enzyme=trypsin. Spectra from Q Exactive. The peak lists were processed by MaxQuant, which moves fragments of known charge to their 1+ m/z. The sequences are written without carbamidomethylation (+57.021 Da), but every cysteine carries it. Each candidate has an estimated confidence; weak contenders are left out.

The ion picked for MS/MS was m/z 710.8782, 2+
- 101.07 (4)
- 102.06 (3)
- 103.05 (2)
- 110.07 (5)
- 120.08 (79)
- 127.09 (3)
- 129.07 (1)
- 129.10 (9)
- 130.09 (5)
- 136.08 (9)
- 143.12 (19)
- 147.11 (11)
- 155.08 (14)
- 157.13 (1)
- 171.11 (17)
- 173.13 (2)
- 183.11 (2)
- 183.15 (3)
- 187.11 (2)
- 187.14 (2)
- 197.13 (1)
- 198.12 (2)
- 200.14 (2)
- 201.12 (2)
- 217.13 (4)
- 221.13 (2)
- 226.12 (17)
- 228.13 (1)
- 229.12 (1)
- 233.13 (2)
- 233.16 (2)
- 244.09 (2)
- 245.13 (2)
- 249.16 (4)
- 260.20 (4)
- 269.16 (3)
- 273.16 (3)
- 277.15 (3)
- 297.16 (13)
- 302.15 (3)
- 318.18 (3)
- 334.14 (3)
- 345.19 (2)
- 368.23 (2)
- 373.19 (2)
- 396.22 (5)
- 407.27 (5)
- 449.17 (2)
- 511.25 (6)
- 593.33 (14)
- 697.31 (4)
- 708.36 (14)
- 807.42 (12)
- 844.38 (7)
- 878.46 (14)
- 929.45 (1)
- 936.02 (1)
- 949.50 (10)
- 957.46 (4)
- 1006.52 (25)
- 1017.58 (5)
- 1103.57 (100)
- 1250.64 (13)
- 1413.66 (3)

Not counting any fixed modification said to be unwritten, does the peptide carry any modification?
No modification to report.

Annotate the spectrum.
- 147.11: y1
- 260.20: y2
- 407.27: y3
- 593.33: y5
- 708.36: y6
- 807.42: y7
- 878.46: y8
- 949.50: y9
- 1006.52: y10
- 1103.57: y11
- 1250.64: y12
- 171.11: b2
- 318.18: b3
- 129.10: y1-H2O
- 130.09: y1-NH3
- 143.12: a2
- 101.07: internal GA-CO
- 127.09: internal PG-CO
- 129.07: internal GA
- 155.08: internal PG
- 217.13: internal FP-CO
- 226.12: internal PGA
- 245.13: internal FP
- 297.16: internal PGAA
- 302.15: internal FPG
- 334.14: internal GEF
- 373.19: internal FPGA
- 396.22: internal PGAAV
- 449.17: internal DGEF
- 511.25: internal PGAAVD
- 102.06: immonium E
- 120.08: immonium F

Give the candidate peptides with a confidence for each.
GIFPGAAVDGEFIK [99%]

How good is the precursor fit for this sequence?
Error in ppm: +1.4 (calculated m/z 710.8772).

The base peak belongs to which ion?
m/z: 1103.57 | Ion: y11 | Description: the last 11 residues (PGAAVDGEFIK), charge 1+